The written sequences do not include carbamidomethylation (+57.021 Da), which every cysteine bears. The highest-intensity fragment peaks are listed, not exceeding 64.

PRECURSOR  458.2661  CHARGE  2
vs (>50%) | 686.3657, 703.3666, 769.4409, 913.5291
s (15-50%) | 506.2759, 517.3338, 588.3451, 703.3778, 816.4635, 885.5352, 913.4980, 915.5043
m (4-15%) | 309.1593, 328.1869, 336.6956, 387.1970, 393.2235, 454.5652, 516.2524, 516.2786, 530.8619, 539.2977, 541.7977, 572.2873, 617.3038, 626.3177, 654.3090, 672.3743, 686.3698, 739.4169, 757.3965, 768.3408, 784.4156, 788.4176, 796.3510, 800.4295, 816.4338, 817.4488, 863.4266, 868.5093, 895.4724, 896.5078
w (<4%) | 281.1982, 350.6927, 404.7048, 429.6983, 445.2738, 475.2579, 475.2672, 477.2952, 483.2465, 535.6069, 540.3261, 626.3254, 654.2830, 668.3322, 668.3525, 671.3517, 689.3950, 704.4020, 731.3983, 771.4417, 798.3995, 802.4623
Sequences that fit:
1) VIDLATQR (strong)
Mass error: -1.0 ppm; Matched intensity: 13%; Bonds covered: 4 of 7; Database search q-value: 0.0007; Organism: Chryseobacterium nematophagum; Residues the ladder does not order: A5-R8
Annotated peaks:
  328.1869 b3
  387.1970 y3-NH3
  475.2579 y4
  588.3451 y5
  703.3778 y6
  816.4635 y7

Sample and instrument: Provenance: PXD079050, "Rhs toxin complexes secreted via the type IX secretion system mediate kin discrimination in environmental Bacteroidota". The specimen is from Chryseobacterium nematophagum. Enzyme used for proteolysis: trypsin. The spectra were recorded on timsTOF HT.